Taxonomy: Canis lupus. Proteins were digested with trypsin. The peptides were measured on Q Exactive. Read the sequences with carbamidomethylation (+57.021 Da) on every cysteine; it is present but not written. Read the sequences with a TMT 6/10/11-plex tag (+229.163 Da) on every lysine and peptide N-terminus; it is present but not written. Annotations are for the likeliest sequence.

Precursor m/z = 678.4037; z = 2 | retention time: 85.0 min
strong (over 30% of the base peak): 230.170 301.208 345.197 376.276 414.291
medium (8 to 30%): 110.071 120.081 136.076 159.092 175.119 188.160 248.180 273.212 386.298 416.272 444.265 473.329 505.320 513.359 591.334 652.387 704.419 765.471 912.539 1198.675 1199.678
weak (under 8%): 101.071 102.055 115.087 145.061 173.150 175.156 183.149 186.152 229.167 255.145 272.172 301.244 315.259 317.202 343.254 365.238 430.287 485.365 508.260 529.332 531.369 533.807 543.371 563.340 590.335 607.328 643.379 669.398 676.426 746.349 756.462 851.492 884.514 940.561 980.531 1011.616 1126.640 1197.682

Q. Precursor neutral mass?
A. The m/z less the proton mass (1.00728), all multiplied by 2, is 1354.793 Da.

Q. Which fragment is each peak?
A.
ion	m/z
y1 +K	376.276
y2 +E	505.320
y3 +F	652.387
y4 +L	765.471
y5 +F	912.539
y6 +V	1011.616
b1 +D	345.197
b2 +V	444.265
b3 +F	591.334
b4 +L	704.419
b5 +F	851.492
b6 +E	980.531
a1	317.202
a2	416.272
a3	563.340
a4	676.426
p-H2O 2+	669.398
immonium E	102.055
immonium F	120.081
tag ion	230.170

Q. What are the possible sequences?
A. DVFLFEK
Probability correct: 99%

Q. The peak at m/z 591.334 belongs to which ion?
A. m/z 591.334: b3, the first 3 residues (DVF), charge 1+.

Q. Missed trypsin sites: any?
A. Zero.